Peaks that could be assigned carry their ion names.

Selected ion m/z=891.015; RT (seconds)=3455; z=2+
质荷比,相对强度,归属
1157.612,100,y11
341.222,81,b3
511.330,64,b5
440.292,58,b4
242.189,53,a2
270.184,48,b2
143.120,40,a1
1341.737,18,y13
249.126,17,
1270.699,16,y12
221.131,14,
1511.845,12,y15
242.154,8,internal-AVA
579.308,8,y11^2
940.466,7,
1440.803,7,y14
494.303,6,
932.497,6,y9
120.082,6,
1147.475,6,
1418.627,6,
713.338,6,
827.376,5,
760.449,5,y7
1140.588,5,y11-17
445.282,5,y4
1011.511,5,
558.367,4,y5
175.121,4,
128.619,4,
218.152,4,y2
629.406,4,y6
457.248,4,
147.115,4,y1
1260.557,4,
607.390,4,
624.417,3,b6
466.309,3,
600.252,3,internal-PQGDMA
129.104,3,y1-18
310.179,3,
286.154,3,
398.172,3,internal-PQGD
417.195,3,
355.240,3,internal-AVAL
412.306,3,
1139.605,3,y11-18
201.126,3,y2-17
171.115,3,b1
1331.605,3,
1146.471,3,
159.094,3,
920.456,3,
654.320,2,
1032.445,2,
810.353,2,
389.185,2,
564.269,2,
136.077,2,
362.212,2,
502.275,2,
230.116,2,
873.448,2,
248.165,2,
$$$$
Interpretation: [+57.0215]-LVAVALPQGDMALNIAK
Confidence: fairly high
Modifications: carbamidomethylation on the N-terminus; Elemental formula: C79H137N21O23S; Theoretical neutral mass: 1779.9917 Da; Bonds covered: 13 of 16; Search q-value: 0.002; Observed mass: 1780.015 Da

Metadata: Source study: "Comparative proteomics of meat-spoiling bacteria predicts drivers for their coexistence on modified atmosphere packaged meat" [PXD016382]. The sample: material: bacterial cells; medium: meat simulation medium; time: exponential growth phase. Digest: trypsin. The instrument was Q Exactive HF-X, and the fragmentation method was HCD.